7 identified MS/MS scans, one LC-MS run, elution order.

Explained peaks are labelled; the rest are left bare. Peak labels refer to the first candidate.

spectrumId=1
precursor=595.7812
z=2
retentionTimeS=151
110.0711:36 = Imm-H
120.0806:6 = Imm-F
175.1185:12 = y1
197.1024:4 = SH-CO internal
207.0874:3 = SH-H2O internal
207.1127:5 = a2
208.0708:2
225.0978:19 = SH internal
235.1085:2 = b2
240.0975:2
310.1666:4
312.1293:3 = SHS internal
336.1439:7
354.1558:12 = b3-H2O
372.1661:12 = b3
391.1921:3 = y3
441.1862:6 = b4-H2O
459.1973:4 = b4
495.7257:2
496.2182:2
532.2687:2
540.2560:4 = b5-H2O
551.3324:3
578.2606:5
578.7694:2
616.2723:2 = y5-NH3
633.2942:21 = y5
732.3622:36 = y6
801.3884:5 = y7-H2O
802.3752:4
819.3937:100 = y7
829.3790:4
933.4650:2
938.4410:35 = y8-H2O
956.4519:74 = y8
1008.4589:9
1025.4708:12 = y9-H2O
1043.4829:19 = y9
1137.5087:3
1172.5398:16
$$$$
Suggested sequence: FSHSVQNSER (prob. 99%)
Intensity explained: 86%
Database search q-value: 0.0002
Precursor neutral mass: 1189.548 Da
Stretches of unproven order: Q6-N7, S8-E9

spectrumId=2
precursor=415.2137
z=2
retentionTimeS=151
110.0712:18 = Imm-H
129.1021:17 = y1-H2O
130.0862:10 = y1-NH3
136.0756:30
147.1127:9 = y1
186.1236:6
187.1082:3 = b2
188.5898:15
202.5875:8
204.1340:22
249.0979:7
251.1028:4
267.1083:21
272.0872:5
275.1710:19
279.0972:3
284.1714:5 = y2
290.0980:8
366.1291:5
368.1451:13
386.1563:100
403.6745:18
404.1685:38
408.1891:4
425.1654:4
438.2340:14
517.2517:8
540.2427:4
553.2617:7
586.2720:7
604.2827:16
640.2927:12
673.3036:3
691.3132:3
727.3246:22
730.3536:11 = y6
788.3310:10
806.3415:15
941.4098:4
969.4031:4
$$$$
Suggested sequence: VSEMVHK (prob. 90%)
Intensity explained: 14%
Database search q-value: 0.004
Precursor neutral mass: 828.413 Da
Stretches of unproven order: E3-V5

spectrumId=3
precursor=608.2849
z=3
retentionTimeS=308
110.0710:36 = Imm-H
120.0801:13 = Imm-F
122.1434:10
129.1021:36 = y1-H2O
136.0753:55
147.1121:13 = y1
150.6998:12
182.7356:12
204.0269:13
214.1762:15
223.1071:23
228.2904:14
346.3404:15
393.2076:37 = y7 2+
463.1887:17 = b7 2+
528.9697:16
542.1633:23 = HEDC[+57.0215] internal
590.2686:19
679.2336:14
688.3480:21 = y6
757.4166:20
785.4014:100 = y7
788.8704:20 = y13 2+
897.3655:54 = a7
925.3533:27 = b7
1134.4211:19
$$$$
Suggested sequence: VFHEDC[+57.0215]HIPPVESEK (prob. 90%)
Intensity explained: 61%
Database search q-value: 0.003
Precursor neutral mass: 1821.833 Da
Stretches of unproven order: V1-F2, H3-H7, P10-E14

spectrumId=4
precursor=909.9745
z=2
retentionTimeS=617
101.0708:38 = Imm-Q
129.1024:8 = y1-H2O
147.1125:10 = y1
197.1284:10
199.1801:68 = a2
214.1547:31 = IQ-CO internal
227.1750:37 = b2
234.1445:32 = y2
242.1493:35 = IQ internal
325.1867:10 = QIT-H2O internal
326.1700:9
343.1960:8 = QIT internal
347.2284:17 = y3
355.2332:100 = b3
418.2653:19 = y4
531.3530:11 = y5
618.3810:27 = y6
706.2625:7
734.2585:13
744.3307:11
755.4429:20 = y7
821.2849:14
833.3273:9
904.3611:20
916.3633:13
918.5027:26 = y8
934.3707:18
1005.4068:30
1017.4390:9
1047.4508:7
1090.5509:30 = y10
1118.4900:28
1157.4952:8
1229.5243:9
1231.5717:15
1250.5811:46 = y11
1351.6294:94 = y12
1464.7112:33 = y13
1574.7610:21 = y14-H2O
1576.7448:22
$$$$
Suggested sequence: IIQITC[+57.0215]GDYHSLALSK (prob. 99%)
Intensity explained: 74%
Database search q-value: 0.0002
Precursor neutral mass: 1817.934 Da
Stretches of unproven order: G7-D8

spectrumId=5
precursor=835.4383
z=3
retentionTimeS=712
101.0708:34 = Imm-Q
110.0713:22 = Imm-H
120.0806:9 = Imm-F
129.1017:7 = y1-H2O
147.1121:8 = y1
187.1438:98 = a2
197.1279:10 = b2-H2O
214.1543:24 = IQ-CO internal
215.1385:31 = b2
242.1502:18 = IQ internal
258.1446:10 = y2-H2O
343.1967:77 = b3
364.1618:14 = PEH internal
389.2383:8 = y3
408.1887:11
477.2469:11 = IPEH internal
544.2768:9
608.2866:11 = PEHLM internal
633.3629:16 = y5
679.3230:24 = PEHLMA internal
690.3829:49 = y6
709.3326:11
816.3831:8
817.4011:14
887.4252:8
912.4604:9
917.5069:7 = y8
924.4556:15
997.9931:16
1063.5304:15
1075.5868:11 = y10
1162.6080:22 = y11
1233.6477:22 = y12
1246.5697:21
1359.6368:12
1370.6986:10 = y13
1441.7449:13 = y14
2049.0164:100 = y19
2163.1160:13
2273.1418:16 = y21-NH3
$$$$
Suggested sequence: TIQIPEHLMAHASSANIGPFLEK (prob. 99%)
Intensity explained: 81%
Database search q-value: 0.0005
Precursor neutral mass: 2503.293 Da
Stretches of unproven order: T1-I2, P5-M9, S14-A15, N16-I17, P19-F20, L21-E22

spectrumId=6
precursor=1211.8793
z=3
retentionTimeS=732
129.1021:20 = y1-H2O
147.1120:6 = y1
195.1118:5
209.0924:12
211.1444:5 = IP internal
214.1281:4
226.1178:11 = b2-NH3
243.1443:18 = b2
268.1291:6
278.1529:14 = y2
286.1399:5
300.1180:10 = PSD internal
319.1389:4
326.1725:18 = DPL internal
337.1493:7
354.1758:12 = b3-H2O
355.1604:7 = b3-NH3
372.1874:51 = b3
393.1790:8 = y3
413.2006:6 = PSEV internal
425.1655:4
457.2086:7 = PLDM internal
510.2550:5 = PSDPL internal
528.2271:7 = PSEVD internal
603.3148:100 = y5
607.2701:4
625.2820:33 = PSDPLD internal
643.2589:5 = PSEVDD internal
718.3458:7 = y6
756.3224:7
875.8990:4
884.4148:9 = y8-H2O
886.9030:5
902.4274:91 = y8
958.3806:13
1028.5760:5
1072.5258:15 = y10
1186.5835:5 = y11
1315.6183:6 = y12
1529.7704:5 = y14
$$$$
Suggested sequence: NKEPSEVDDAEDKC[+57.0215]ENMITIENGIPSDPLDMK (prob. 90%)
Intensity explained: 85%
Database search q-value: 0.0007
Precursor neutral mass: 3632.616 Da
Stretches of unproven order: N1-K2, P4-I18, T19-I20, G23-I24, P25-S26, P28-L29

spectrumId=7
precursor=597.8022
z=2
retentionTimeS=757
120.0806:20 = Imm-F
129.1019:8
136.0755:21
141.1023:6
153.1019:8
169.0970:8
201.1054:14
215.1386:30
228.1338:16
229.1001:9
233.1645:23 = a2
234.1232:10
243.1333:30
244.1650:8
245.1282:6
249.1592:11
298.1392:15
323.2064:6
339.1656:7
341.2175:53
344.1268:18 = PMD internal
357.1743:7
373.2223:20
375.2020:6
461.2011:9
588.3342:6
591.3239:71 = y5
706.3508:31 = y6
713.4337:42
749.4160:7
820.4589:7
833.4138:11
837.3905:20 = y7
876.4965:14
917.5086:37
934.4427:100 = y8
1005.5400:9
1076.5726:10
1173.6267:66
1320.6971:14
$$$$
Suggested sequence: FLPMDPATFR (prob. 90%)
Intensity explained: 35%
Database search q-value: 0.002
Precursor neutral mass: 1193.590 Da
Stretches of unproven order: F1-L2, P6-R10

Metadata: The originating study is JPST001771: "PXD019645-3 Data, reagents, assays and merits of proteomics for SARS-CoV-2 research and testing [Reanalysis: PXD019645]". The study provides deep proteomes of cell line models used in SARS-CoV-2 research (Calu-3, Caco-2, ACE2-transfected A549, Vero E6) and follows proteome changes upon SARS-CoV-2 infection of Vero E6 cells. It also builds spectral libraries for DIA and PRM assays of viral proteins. Proteolysis was carried out with trypsin. The measurements were made on Orbitrap Fusion Lumos.